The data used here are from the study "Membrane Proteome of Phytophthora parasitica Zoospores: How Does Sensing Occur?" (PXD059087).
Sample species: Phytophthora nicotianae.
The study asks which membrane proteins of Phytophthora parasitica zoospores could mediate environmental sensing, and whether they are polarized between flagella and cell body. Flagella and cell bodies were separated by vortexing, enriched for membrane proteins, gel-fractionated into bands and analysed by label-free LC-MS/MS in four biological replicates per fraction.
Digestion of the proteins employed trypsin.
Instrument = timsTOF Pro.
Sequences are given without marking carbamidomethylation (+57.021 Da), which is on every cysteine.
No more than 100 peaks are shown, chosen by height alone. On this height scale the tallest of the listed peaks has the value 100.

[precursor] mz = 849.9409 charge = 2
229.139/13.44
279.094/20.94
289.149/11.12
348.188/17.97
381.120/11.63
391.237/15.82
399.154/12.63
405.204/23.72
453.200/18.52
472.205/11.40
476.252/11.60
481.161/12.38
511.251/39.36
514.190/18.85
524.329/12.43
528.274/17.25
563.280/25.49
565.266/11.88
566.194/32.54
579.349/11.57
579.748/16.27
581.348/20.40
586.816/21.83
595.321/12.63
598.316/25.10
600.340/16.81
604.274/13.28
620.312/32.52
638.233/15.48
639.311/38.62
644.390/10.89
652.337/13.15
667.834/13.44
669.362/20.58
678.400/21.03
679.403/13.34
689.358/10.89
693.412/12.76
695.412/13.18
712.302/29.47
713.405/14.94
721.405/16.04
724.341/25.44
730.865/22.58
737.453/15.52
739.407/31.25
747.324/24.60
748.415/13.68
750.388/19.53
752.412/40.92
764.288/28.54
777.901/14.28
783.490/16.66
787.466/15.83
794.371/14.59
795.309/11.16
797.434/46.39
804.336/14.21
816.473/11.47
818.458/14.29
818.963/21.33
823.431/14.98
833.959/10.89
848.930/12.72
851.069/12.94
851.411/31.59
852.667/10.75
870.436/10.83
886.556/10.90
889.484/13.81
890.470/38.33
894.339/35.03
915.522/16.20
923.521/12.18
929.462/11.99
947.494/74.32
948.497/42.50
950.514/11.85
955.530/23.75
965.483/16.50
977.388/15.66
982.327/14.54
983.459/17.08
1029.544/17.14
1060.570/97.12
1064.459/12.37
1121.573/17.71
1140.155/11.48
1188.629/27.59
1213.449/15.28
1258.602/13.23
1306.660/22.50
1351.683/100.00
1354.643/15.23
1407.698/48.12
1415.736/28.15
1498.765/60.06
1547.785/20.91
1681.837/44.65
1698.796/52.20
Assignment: SLFYQIGDVISTEAR, 0.99
Elemental formula: C76H119N19O25; Calculated monoisotopic mass: 1697.8625 Da; Explained intensity: 32%; Bonds covered: 8 of 14; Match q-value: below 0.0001; Observed mass: 1697.867 Da; Order taken from the database: S1-L2, D8-I10, T12-R15
Explained peaks: 1351.68 is y12, 1060.57 is y10, 947.49 is y9, 1498.77 is y13, 797.43 is y14-H2O²⁺, 948.50 is y9+i, 752.41 is b6, 511.25 is b4, 639.31 is b5, 890.47 is y8, 1188.63 is y11, 563.28 is y5, 1306.66 is b12-H2O, 348.19 is b3, 667.83 is y12-NH3²⁺, 929.46 is y9-H2O, 476.25 is y4